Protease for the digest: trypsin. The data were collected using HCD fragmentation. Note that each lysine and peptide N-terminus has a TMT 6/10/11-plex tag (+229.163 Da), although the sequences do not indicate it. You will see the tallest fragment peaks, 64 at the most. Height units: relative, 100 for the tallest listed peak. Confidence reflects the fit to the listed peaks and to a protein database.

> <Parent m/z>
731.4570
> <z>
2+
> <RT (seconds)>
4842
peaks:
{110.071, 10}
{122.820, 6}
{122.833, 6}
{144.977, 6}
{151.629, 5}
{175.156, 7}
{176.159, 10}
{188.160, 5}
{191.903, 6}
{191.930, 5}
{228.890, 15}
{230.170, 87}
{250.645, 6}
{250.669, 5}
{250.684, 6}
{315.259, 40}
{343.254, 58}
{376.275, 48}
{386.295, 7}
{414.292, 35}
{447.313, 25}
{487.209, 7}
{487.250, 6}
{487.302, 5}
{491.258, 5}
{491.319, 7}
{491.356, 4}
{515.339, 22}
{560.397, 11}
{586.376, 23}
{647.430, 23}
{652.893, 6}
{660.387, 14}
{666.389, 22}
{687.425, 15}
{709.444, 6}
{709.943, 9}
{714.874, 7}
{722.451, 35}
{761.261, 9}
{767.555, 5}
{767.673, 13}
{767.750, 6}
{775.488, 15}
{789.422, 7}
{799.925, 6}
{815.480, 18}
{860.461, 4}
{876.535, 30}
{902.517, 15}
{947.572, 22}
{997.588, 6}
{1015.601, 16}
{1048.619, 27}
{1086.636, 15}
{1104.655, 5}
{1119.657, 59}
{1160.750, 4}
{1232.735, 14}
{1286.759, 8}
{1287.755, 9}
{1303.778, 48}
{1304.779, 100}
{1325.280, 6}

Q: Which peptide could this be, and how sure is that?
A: IATATQSLAK
Probability: 0.99
Runners-up: n/a

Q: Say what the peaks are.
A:
ion	m/z
y1	376.28
y2	447.31
y3	560.40
y4	647.43
y5	775.49
y6	876.54
y7	947.57
y8	1048.62
y9	1119.66
b1	343.25
b2	414.29
b3	515.34
b4	586.38
b5	687.43
b6	815.48
b7	902.52
b8	1015.60
b9	1086.64
b8-18	997.59
a1	315.26
a2	386.30
precursor-18^2	722.45
cleaved tag	230.17

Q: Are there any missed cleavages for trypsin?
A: Zero.

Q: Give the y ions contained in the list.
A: y1, y2, y3, y4, y5, y6, y7, y8 and y9.